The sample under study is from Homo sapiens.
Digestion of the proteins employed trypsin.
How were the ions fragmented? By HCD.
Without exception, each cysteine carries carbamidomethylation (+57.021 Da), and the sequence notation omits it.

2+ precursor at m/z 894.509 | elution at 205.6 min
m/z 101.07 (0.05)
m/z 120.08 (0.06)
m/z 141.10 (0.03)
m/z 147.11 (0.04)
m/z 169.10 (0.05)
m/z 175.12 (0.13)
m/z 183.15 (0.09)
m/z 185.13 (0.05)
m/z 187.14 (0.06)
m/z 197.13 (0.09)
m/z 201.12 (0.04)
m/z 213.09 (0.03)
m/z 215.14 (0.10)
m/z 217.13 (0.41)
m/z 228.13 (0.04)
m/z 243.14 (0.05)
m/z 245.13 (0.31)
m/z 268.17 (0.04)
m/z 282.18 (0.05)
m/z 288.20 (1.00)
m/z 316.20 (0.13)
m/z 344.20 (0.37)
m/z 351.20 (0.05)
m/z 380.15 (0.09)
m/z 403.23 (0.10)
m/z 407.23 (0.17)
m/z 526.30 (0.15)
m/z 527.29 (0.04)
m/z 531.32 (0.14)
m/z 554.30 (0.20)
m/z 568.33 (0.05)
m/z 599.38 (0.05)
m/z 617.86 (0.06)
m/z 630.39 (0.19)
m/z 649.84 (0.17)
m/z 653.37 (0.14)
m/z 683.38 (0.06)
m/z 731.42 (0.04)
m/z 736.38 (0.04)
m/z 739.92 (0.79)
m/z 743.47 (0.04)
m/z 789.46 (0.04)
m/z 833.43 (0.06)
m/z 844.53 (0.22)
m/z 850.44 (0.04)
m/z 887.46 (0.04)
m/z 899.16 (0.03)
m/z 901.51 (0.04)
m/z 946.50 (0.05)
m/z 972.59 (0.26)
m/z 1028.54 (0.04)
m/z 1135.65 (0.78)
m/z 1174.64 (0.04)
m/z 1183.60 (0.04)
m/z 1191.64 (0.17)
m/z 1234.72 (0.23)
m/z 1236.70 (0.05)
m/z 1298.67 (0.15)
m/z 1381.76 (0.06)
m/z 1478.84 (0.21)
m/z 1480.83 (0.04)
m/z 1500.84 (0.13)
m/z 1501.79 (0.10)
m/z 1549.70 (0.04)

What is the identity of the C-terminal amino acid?
Arginine, written R.

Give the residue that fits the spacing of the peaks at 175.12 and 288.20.
With a residue mass of 113.08, leucine or isoleucine (L/I) matches the gap of 113.08.

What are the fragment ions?
101.07 -> Imm-Q | 120.08 -> Imm-F | 175.12 -> y1 | 187.14 -> internal-TI-CO | 197.13 -> internal-VP | 215.14 -> internal-TI | 217.13 -> internal-PF-CO | 245.13 -> internal-PF | 282.18 -> a3 | 288.20 -> y2 | 344.20 -> internal-VPF | 403.23 -> y3 | 407.23 -> b4 | 526.30 -> a5 | 531.32 -> y4 | 554.30 -> b5 | 568.33 -> y9(2+) | 617.86 -> y10(2+) | 630.39 -> y5 | 653.37 -> b6 | 731.42 -> y12-NH3(2+) | 739.92 -> y12(2+) | 743.47 -> y6 | 789.46 -> y13(2+) | 844.53 -> y7 | 972.59 -> y8 | 1135.65 -> y9 | 1234.72 -> y10 | 1381.76 -> y11 | 1478.84 -> y12

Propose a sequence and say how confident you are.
{"(-17.03)-QVVPFVYQTIVKDIR": "99%"}

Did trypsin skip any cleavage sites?
Missed cleavage count: 1; located after K12.

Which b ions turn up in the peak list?
b4, b5 and b6.